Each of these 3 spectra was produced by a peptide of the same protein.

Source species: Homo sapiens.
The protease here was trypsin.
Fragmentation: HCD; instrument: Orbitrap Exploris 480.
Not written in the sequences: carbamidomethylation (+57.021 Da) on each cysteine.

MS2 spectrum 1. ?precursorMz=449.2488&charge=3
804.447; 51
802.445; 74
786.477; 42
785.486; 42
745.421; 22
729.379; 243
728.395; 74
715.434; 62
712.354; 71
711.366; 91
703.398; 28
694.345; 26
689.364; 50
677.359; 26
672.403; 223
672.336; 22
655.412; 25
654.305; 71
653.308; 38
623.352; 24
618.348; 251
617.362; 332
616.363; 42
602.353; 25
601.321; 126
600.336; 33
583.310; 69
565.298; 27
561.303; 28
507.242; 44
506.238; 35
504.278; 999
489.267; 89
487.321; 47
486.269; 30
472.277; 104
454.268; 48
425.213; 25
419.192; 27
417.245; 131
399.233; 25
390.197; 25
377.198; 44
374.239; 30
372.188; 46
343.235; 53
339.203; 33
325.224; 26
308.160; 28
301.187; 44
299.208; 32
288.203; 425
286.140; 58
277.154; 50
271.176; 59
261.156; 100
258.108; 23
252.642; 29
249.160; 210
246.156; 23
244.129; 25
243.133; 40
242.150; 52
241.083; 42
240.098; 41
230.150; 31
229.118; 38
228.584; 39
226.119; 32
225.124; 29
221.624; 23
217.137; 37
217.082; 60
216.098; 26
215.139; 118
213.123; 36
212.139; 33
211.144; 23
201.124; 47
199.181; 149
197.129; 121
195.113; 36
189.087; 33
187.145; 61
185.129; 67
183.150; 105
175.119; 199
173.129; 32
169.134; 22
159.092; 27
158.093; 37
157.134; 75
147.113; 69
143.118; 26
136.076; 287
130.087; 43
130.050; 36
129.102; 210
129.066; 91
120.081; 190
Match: KTLEEQISEIR
Conf.: secure
Marked peaks:
y1+	175.12
y2+	288.20
y3+	417.25
y4+	504.28
y4++	252.64
y5+	617.36
y6+	745.42
b2+	230.15
b3+	343.24
b4+	472.28
b5+	601.32
b6+	729.38
y1-NH3+	158.09
y2-NH3+	271.18
y3-H2O+	399.23
y4-H2O+	486.27
y4-NH3++	244.13
y5-NH3+	600.34
y6-NH3+	728.40
b2-H2O+	212.14
b2-NH3+	213.12
b3-H2O+	325.22
b4-H2O+	454.27
b5-H2O+	583.31
b6-H2O+	711.37
b6-NH3+	712.35
int IS-CO	173.13
int TL-CO	187.15
int SE-CO	189.09
int TL-H2O	197.13
int IS	201.12
int TL	215.14
int SE	217.08
int LE-H2O	225.12
int EQ-H2O	240.10
int QI	242.15
int LE	243.13
int EQ	258.11

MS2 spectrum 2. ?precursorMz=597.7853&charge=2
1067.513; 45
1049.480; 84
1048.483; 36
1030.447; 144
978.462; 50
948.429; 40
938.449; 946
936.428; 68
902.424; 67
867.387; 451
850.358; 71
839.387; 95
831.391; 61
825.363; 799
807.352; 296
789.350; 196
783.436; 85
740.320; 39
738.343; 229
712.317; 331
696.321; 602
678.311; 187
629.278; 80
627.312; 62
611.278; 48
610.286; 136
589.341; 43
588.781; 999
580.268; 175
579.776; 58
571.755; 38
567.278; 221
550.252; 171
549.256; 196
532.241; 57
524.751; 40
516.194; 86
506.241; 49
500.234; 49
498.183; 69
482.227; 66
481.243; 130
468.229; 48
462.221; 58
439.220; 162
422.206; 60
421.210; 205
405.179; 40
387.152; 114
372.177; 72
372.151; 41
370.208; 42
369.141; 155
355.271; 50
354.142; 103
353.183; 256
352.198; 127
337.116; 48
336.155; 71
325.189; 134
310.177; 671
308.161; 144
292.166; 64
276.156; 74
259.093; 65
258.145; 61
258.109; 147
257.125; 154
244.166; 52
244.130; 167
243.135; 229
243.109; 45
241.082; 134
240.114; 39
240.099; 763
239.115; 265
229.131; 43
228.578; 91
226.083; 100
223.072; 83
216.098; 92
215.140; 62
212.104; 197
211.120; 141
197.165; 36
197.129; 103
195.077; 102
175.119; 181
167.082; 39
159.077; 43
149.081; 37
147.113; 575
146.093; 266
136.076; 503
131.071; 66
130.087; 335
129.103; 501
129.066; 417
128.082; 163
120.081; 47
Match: QQLEEQEYK
Conf.: secure
Marked peaks:
y1+	147.11
y2+	310.18
y3+	439.22
y4+	567.28
y5+	696.32
y6+	825.36
y7+	938.45
b2+	257.13
b3+	370.21
y1-H2O+	129.10
y1-NH3+	130.09
y2-H2O+	292.17
y3-H2O+	421.21
y4-NH3+	550.25
y5-H2O+	678.31
y6-H2O+	807.35
y8-NH3+	1049.48
y8-H2O++	524.75
b2-H2O+	239.12
b2-NH3+	240.10
b3-H2O+	352.20
b3-NH3+	353.18
b4-H2O+	481.24
b4-NH3+	482.23
b5-H2O+	610.29
b6-H2O+	738.34
b7-H2O+	867.39
b8-H2O+	1030.45
a2+	229.13
precursor-H2O++	588.78
int LE-CO	215.14
int EE-H2O	241.08
int LE	243.14
int EQ	258.11
int EE	259.09
int EEQ-H2O	369.14
int LEE	372.18
int EEQ	387.15
int QLEE	500.23
int EEQE	516.19
Y immonium	136.08

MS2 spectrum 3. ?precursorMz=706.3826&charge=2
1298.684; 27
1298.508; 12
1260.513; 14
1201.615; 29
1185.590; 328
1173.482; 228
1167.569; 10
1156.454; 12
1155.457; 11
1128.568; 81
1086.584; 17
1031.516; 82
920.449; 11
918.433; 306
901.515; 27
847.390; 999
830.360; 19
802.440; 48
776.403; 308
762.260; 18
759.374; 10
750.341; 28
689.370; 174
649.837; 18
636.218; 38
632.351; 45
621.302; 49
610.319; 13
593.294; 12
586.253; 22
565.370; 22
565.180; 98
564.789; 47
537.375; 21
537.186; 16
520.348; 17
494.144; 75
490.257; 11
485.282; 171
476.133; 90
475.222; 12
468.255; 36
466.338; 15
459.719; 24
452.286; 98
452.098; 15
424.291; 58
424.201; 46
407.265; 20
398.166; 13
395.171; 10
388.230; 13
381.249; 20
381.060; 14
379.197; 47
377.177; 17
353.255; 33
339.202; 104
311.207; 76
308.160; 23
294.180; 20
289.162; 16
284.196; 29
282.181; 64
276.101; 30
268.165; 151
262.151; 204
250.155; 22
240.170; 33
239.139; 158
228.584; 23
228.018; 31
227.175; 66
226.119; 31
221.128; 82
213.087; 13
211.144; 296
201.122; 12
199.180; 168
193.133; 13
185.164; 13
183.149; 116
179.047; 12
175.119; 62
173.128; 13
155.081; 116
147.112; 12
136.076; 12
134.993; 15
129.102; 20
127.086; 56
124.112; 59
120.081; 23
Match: ILGPLAPEMIDSR
Conf.: secure
Marked peaks:
y1+	175.12
y2+	262.15
y3+	377.18
y4+	490.26
y5+	621.30
y6+	750.34
y7+	847.39
y7++	424.20
y8+	918.43
y8++	459.72
y9+	1031.52
y10+	1128.57
y10++	564.79
y11+	1185.59
y11++	593.29
y12+	1298.68
y12++	649.84
b2+	227.18
b3+	284.20
b4+	381.25
b6+	565.37
y11-H2O+	1167.57
a2+	199.18
a4+	353.26
a6+	537.38
int GP-CO	127.09
int GP	155.08
int PL-CO	183.15
int PL	211.14
int LGP	268.17
int PLA	282.18
int GPLA	339.20
int PEMID	586.25

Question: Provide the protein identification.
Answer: CDK5 regulatory subunit-associated protein 2 (CDK5RAP2, Q96SN8).